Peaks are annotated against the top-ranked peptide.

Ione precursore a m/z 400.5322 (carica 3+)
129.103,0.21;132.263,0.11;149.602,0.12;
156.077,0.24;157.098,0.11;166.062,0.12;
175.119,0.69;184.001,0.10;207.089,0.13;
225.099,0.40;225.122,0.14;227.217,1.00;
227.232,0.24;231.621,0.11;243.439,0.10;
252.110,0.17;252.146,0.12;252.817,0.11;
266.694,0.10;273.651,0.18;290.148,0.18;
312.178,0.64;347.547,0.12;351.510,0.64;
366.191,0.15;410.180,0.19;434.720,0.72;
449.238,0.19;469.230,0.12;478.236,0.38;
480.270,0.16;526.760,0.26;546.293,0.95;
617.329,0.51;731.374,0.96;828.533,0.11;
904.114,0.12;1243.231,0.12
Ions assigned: 731.374 y6, 546.293 y4, 434.720 y7^2+, 175.119 y1, 351.510 y9^3+, 312.178 y2, 617.329 y5, 225.099 SH internal, 478.236 y8^2+, 526.760 y9^2+, 410.180 SHNA internal, 449.238 y3, 290.148 y7^3+, 273.651 y4^2+, 252.110 HN internal, 366.191 y6^2+, 225.122 y3^2+, 207.089 SH-18 internal, 469.230 y8-18^2+
First choice: FPSHNAPHHR [99%]
Calculated monoisotopic mass: 1198.5744 Da; Precursor error: +0.3 ppm; Explained intensity: 69%; Bonds covered: 9 of 9; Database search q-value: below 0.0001; Protein's organism: Danio rerio; Neutral mass: 1198.575 Da; Residues whose order the peaks leave open: none

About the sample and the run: Sample species: Danio rerio. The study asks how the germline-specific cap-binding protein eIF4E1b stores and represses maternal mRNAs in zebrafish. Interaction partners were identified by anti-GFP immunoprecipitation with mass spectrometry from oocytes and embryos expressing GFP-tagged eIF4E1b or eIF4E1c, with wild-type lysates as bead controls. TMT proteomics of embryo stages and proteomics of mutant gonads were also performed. The proteins underwent trypsin digestion. Fragmentation mode: HCD.